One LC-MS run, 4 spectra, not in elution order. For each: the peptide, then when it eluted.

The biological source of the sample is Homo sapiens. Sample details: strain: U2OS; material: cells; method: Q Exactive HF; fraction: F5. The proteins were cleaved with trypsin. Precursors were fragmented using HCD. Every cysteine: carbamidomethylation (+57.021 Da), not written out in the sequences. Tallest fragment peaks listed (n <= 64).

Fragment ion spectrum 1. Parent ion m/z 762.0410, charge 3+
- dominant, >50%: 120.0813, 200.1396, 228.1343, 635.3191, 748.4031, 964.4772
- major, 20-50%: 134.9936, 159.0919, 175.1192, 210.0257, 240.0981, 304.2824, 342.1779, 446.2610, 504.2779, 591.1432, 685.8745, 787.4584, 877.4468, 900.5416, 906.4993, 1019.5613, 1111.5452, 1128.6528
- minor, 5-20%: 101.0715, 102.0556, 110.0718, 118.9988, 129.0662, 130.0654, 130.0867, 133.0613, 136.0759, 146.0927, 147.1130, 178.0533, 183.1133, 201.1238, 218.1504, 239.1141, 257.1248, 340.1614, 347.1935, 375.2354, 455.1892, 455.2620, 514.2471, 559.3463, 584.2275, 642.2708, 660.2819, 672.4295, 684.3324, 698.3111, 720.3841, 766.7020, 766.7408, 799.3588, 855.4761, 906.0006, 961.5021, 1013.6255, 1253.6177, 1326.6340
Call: LNWSSIEQSQFSELMESLR, probability 99%
Peaks accounted for:
- Imm-Q, 101.0715
- Imm-E, 102.0556
- Imm-F, 120.0813
- Imm-W, 159.0919
- y1, 175.1192
- internal-SI-H2O, 183.1133
- a2, 200.1396
- internal-SI, 201.1238
- b2, 228.1343
- y3, 375.2354
- y4, 504.2779
- y5, 635.3191
- b6-NH3, 684.3324
- y6, 748.4031
- y7, 877.4468
- y8, 964.4772
- y9, 1111.5452
- y11, 1326.6340
Recorded at 68.1 min

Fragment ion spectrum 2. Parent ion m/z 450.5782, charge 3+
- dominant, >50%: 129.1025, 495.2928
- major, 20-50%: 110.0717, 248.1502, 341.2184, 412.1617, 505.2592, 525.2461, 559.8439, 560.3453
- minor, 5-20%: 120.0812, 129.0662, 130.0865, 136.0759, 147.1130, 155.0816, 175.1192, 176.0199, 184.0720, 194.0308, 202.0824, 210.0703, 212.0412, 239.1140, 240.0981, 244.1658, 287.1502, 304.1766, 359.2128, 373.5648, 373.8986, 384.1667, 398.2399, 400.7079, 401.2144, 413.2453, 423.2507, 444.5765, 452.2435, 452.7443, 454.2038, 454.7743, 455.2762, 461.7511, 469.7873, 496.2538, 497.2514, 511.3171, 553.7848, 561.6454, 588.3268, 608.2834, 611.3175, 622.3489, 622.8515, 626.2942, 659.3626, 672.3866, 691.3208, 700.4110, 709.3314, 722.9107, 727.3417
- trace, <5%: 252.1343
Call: [Gln->pyro-Glu]-QYHLTTKPGPPK, probability 99%
Peaks accounted for:
- Imm-H, 110.0717
- y1-H2O, 129.1025
- y1-NH3, 130.0865
- Imm-Y, 136.0759
- y1, 147.1130
- internal-PG, 155.0816
- y2, 244.1658
- y5++, 248.1502
- internal-PGP, 252.1343
- y3, 341.2184
- y10+++, 359.2128
- a3, 384.1667
- y4, 398.2399
- b3, 412.1617
- y8++, 413.2453
- parent-H2O+++, 444.5765
- y9++, 469.7873
- y5, 495.2928
- b9-H2O++, 496.2538
- a4, 497.2514
- b9++, 505.2592
- b4, 525.2461
- b10++, 553.7848
- b5-H2O, 608.2834
- b5, 626.2942
- b6-H2O, 709.3314
- b6, 727.3417
Recorded at 16.4 min

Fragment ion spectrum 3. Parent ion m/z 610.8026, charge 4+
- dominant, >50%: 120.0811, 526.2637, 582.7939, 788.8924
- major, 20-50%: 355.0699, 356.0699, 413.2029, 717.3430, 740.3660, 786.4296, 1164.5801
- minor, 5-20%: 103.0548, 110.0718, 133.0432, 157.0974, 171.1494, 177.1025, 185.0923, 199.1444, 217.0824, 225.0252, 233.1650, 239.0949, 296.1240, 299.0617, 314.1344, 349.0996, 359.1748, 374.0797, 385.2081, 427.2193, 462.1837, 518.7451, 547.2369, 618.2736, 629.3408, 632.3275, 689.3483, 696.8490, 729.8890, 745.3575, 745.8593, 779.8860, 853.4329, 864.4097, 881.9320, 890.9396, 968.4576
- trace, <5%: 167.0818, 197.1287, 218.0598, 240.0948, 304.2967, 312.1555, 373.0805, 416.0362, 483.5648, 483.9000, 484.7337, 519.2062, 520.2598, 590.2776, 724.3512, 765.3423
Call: VVCGMLGFPSEVPVDSHYYRK, probability 99%
Peaks accounted for:
- Imm-H, 110.0718
- Imm-F, 120.0811
- Imm-C(cam), 133.0432
- internal-PS-CO, 157.0974
- internal-PS-H2O, 167.0818
- a2, 171.1494
- internal-PS, 185.0923
- internal-VP, 197.1287
- b2, 199.1444
- internal-SE, 217.0824
- internal-CG, 218.0598
- internal-PSE-H2O, 296.1240
- internal-PVD, 312.1555
- internal-PSE, 314.1344
- internal-CGM, 349.0996
- b3, 359.1748
- internal-PSEV, 413.2029
- y6++, 427.2193
- internal-CGML, 462.1837
- y7++, 484.7337
- y13+++, 526.2637
- b5, 547.2369
- y9++, 582.7939
- y4, 629.3408
- y10++, 632.3275
- a7, 689.3483
- y11++, 696.8490
- b7, 717.3430
- y12++, 740.3660
- y13-H2O++, 779.8860
- y13++, 788.8924
- y6, 853.4329
- b8, 864.4097
- y15-H2O++, 881.9320
- y15++, 890.9396
- y7, 968.4576
- y9, 1164.5801
Recorded at 41.9 min

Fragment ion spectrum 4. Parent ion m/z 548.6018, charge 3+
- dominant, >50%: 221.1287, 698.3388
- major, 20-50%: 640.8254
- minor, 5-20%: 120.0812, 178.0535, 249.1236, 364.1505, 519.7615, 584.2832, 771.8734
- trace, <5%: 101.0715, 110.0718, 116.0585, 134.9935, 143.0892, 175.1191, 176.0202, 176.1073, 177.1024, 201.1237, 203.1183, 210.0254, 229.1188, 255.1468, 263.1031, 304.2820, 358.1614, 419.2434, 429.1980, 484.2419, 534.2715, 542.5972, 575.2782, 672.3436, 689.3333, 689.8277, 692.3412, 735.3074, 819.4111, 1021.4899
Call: TFDLEAMFEQTRR, probability 99%
Peaks accounted for:
- Imm-Q, 101.0715
- Imm-F, 120.0812
- y1, 175.1191
- internal-DL-CO, 201.1237
- a2, 221.1287
- internal-DL, 229.1188
- b2, 249.1236
- internal-FD, 263.1031
- internal-DLE, 358.1614
- b3, 364.1505
- internal-DLEA, 429.1980
- y7++, 484.2419
- y8++, 519.7615
- parent-H2O+++, 542.5972
- y9-H2O++, 575.2782
- y9++, 584.2832
- y10++, 640.8254
- y5-NH3, 672.3436
- y11-H2O++, 689.3333
- y11-NH3++, 689.8277
- y11++, 698.3388
- y12++, 771.8734
- y6-NH3, 819.4111
- y8-NH3, 1021.4899
Recorded at 50.4 min